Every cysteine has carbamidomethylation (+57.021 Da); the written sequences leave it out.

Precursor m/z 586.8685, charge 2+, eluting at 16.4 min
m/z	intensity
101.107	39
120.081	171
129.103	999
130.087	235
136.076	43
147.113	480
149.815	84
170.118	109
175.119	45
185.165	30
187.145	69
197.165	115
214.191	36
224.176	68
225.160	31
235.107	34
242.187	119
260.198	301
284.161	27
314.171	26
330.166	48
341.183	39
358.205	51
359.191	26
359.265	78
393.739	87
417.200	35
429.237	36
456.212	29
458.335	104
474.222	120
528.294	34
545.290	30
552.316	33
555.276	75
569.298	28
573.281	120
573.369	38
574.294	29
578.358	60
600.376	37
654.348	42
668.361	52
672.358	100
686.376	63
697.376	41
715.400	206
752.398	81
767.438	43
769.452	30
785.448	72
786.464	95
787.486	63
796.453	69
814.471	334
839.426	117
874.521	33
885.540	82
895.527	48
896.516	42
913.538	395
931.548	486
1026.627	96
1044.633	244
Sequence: KLGSK[hydroxyisobutyryl]DVVIK (prob. 90%)
Mods: hydroxyisobutyrylation on K5; Formula: C53H97N13O16; Protein's organism: Mus musculus; Precursor neutral mass: 1171.722 Da; Stretches of unproven order: none
Peak annotations: y_1+ = 147.113, y_2+ = 260.198, y_3+ = 359.265, y_4+ = 458.335, y_5+ = 573.369, y_6+ = 787.486, y_7+ = 874.521, y_8+ = 931.548, y_9+ = 1044.633, b_2+ = 242.187, b_5+ = 600.376, b_6+ = 715.400, b_6++ = 358.205, b_7+ = 814.471, b_8+ = 913.538, b_9+ = 1026.627, y_1-H2O+ = 129.103, y_1-NH3+ = 130.087, b_2-H2O+ = 224.176, b_2-NH3+ = 225.160, b_7-H2O+ = 796.453, b_8-H2O+ = 895.527, b_8-NH3+ = 896.516, a_1+ = 101.107, a_2+ = 214.191, a_8+ = 885.540, p-NH3++ = 578.358, internal DVV = 314.171, internal K[hydroxyisobutyryl]D = 330.166, internal GSK[hydroxyisobutyryl]-H2O = 341.183, internal GSK[hydroxyisobutyryl] = 359.191, internal SK[hydroxyisobutyryl]D = 417.200, internal K[hydroxyisobutyryl]DV = 429.237, internal GSK[hydroxyisobutyryl]D = 474.222

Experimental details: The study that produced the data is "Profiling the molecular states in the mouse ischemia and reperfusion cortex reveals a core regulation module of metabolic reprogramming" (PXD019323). The biological source of the sample is Mus musculus. Protease used: trypsin. Instrument: Q Exactive Plus, HCD.